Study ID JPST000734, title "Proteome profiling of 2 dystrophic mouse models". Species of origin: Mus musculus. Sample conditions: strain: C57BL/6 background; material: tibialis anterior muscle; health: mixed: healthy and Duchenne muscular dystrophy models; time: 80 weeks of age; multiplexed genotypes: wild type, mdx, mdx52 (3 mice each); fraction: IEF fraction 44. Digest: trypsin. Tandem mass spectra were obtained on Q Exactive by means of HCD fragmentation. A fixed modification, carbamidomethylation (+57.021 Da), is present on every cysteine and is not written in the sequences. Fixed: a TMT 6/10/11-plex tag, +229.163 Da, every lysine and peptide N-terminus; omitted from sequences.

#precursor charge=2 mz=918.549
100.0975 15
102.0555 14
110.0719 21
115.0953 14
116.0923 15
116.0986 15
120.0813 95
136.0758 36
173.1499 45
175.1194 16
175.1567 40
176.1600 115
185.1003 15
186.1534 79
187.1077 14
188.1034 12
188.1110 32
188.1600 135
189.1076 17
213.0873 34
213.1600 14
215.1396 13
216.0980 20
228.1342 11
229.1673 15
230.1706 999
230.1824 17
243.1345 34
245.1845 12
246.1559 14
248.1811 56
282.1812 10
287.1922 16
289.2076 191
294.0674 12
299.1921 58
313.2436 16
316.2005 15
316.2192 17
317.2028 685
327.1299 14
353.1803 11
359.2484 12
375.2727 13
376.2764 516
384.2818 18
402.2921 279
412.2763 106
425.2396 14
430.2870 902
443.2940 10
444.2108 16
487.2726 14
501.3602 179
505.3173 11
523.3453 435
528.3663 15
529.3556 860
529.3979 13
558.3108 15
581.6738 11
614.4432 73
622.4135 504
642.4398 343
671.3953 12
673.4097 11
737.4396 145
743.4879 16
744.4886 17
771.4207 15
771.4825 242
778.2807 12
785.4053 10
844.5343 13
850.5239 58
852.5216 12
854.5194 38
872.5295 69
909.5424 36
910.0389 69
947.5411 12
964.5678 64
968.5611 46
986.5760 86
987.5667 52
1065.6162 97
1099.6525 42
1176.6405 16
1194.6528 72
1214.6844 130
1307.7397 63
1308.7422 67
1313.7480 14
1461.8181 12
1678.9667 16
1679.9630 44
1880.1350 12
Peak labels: y1 +K = 376.2764, y2 +F = 523.3453, y3 +V = 622.4135, y4 +D = 737.4396, y5 +L = 850.5239, y6 +N = 964.5678, y7 +T = 1065.6162, y8 +E = 1194.6528, y9 +L = 1307.7397, b1 +S = 317.2028, b2 +L = 430.2870, b3 +V = 529.3556, b4 +L = 642.4398, b5 +E = 771.4825, b6 +T = 872.5295, b7 +N = 986.5760, b8 +L = 1099.6525, b9 +D = 1214.6844, b10 +V = 1313.7480, y1-NH3 = 359.2484, y6-NH3 = 947.5411, y8-H2O = 1176.6405, b2-H2O = 412.2763, b6-H2O = 854.5194, b7-H2O = 968.5611, a1 = 289.2076, a2 = 402.2921, a3 = 501.3602, a4 = 614.4432, a5 = 743.4879, a6 = 844.5343, precursor-H2O^2 = 909.5424, precursor-NH3^2 = 910.0389, internal TN-CO = 188.1034, internal LV = 213.1600, internal LE-CO = 215.1396, internal TN = 216.0980, internal NL = 228.1342, internal LE = 243.1345, internal TNLD = 444.2108, E immonium = 102.0555, F immonium = 120.0813, tag ion = 230.1706, y9 13C = 1308.7422
Assignment: SLVLETNLDVFK (0.99)
Elemental formula: C79[13C]8H144N16[15N]2O24
Calculated mass: 1835.0810 Da
Backbone bonds with an ion: 11 of 11
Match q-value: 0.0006
Protein: Dehydrogenase/reductase SDR family member 7 (Dhrs7, Q9CXR1)
Residues: 145-156
Order not shown by the fragments: none